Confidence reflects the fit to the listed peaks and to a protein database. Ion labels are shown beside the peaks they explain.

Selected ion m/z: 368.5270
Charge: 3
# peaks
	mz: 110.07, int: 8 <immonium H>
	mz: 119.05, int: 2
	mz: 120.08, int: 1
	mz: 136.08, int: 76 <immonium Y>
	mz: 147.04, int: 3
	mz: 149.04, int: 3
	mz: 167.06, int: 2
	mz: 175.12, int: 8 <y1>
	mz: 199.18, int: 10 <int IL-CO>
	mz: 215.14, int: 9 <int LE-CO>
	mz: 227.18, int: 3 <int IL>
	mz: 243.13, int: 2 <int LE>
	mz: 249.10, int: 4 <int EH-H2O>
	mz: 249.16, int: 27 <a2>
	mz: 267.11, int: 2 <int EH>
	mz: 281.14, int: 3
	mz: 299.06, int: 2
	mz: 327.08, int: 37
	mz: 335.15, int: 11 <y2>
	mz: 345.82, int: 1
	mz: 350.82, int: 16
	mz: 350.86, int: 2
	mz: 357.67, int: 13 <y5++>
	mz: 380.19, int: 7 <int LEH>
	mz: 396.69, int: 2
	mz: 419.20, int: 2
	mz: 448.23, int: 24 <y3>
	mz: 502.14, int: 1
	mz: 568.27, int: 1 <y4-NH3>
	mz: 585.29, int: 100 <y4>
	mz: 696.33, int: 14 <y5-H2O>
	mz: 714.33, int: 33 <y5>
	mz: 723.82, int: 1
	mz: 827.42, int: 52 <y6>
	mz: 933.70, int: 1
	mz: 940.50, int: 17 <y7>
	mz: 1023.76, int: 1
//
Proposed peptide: YILEHLC(cam)R (confidence 99%)
Modified residues: carbamidomethylation on C7; Precursor mass error: -0.2 ppm; Intensity explained: 84%; Bonds covered: 7 of 7

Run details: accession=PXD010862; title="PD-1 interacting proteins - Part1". Sample source (organism): Mus musculus. Recorded for this sample: material: CD4+ effector T cells; extract: Strep-Tactin affinity purification of PD-1 complexes. The proteins were cleaved with trypsin. Acquired on Orbitrap Fusion Lumos. Fragment m/z values are singly charged equivalents where a charge could be assigned, and as recorded otherwise.